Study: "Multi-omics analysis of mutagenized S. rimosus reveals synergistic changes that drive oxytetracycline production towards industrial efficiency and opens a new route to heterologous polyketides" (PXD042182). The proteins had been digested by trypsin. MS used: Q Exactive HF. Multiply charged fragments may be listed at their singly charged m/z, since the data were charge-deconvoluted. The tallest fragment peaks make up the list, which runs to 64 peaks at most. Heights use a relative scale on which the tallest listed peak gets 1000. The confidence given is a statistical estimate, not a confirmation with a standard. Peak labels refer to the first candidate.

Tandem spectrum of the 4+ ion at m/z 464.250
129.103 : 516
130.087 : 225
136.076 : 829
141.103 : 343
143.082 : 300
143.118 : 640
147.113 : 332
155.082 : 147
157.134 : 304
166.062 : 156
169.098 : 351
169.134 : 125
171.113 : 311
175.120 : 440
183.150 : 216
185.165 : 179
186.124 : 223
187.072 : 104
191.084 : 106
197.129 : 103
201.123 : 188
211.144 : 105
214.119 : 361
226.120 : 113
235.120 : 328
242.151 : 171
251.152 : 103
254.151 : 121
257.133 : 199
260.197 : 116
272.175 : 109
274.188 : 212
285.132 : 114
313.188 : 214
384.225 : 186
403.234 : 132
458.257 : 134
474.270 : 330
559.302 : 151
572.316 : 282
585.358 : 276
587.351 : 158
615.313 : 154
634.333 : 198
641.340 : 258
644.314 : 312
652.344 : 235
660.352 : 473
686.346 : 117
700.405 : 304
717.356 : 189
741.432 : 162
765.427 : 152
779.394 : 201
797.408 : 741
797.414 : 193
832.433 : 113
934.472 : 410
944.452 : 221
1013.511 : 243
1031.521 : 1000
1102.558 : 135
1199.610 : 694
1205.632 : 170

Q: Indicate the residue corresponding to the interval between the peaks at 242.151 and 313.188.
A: Subtraction gives 71.037, which matches the residue mass of alanine (A) (71.037).

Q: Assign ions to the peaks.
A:
1031.52 → y8
797.41 → y6
1199.61 → y10
143.12 → a2
660.35 → y5
175.12 → y1
934.47 → y7
214.12 → int(AAA)
171.11 → b2
1013.51 → y8-H2O
313.19 → b4
779.39 → y6-H2O
384.23 → b5
242.15 → b3
559.30 → y4
1102.56 → y9
458.26 → y3
686.35 → y12++

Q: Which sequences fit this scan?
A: AVAAAVTAPAPHHTTPWR, high

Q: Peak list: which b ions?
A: b2, b3, b4 and b5.